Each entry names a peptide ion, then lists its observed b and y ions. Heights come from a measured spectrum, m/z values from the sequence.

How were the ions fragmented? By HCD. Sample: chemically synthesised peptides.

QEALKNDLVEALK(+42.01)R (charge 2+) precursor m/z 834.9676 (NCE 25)
- (1099.611 999) [y9]
- (770.938 599) [y13^2+]
- (706.417 589) [y12^2+]
- (1227.706 460) [y10]
- (1540.869 370) [y13]
- (329.146 340) [b3]
- (870.541 270) [y7]
- (985.568 270) [y8]
- (658.388 250) [y5]
- (529.346 240) [y4]
- (757.457 230) [y6]
- (614.356 220) [y10^2+]
- (1340.790 200) [y11]
- (670.898 190) [y11^2+]
- (258.108 160) [b2]
- (442.230 160) [b4]
- (799.394 100) [b7]
- (175.119 90) [y1]
- (570.325 90) [b5]
- (458.309 60) [y3]
- (1140.589 50) [b10]

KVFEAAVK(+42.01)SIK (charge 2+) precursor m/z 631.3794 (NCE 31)
- (1034.588 999) [y9]
- (758.477 344) [y7]
- (1133.656 310) [y10]
- (887.520 276) [y8]
- (517.334 230) [y4]
- (687.440 207) [y6]
- (228.171 172) [b2]
- (347.229 138) [y3]
- (616.403 138) [y5]
- (147.113 103) [y1]
- (375.239 69) [b3]
- (745.424 69) [b7]
- (260.197 46) [y2]
- (504.282 46) [b4]
- (646.356 46) [b6]
- (915.530 46) [b8]
- (1002.562 46) [b9]
- (575.319 34) [b5]
- (458.269 23) [b8^2+]
- (1115.646 23) [b10]
- (501.785 11) [b9^2+]
- (517.798 11) [y9^2+]

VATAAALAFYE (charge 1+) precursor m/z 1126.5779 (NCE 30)
- (485.272 999) [b6]
- (598.356 699) [b7]
- (669.393 549) [b8]
- (414.235 400) [b5]
- (311.124 300) [y2]
- (343.198 150) [b4]
- (171.113 140) [b2]